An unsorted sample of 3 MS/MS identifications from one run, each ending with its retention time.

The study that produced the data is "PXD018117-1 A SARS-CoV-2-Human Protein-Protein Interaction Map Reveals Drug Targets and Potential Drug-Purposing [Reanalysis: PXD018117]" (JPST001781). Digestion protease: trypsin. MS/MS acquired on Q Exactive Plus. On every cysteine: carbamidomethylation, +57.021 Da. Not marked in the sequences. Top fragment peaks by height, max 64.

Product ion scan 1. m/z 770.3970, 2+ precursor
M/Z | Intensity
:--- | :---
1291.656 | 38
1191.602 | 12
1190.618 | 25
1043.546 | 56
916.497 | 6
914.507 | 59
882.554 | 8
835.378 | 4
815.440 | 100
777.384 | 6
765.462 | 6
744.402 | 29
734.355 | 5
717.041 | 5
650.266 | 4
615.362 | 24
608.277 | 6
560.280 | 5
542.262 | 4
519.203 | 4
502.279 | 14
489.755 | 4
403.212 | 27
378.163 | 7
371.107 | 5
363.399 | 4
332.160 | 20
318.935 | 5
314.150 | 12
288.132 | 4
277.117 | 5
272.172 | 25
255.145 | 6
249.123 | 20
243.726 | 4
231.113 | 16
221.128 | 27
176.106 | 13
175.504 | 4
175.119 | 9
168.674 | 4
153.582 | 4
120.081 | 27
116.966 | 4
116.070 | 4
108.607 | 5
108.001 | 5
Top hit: FTTFEVAELVMPR (confidence 0.99)
Fragment ions: imm(F) = 120.081, y1 = 175.119, a2 = 221.128, b2-H2O = 231.113, b2 = 249.123, y2-NH3 = 255.145, y2 = 272.172, FE internal = 277.117, b3-H2O = 332.160, TFE internal = 378.163, y3 = 403.212, y4 = 502.279, b5-H2O = 608.277, y5 = 615.362, y6 = 744.402, y7 = 815.440, y8 = 914.507, y9 = 1043.546, y10 = 1190.618, y11 = 1291.656
Retention time: 54.1 min

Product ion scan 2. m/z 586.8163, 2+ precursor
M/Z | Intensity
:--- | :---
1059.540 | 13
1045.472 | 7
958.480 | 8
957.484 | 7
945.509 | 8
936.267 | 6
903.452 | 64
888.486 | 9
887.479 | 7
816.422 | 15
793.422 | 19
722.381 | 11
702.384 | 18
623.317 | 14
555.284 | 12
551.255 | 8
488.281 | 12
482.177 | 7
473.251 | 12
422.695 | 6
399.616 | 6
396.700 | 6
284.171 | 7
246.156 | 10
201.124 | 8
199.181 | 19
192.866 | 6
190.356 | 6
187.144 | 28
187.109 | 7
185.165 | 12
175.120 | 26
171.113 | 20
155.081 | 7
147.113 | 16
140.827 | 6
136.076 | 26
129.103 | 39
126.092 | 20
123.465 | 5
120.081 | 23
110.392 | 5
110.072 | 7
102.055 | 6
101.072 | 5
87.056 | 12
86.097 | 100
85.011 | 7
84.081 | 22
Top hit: LGVSNDVELAR (confidence 0.99)
Fragment ions: imm(L/I) = 86.097, imm(N) = 87.056, imm(E) = 102.055, b2 = 171.113, y1 = 175.120, y2 = 246.156, y4 = 488.281, y6 = 702.384, y7 = 816.422, y8 = 903.452, y10 = 1059.540
Retention time: 27.2 min

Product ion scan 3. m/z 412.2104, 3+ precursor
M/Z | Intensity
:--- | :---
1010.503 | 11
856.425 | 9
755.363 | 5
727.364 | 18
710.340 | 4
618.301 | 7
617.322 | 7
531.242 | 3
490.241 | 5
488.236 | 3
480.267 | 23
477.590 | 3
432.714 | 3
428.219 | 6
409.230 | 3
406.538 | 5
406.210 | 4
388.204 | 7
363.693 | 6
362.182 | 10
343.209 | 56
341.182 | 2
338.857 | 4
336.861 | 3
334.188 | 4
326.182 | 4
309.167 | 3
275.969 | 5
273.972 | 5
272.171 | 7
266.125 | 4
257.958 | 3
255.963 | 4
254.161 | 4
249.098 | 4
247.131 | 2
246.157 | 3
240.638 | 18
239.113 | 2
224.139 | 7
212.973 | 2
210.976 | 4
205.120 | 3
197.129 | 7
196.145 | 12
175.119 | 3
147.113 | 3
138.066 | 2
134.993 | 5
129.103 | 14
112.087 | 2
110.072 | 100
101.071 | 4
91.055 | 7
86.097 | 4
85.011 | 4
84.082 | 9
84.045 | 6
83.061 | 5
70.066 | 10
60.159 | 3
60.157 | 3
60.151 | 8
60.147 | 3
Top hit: (pyro)-QLHQQHHPRA (confidence 0.99)
Fragment ions: imm(P) = 70.066, a1 = 84.045, imm(L/I) = 86.097, imm(Q) = 101.071, imm(H) = 110.072, imm(R-NH3) = 112.087, a2 = 197.129, y4++ = 240.638, y2 = 246.157, PR internal = 254.161, HQ internal = 266.125, y5++ = 309.167, y3-NH3 = 326.182, a3 = 334.188, y3 = 343.209, b3 = 362.182, parent-H2O+++ = 406.210, parent-NH3+++ = 406.538, y4 = 480.267, b4 = 490.241, HQQH internal = 531.242, y5 = 617.322, b5 = 618.301, a6 = 727.364, b6 = 755.363, y7-NH3 = 856.425, y8 = 1010.503
Retention time: 8.1 min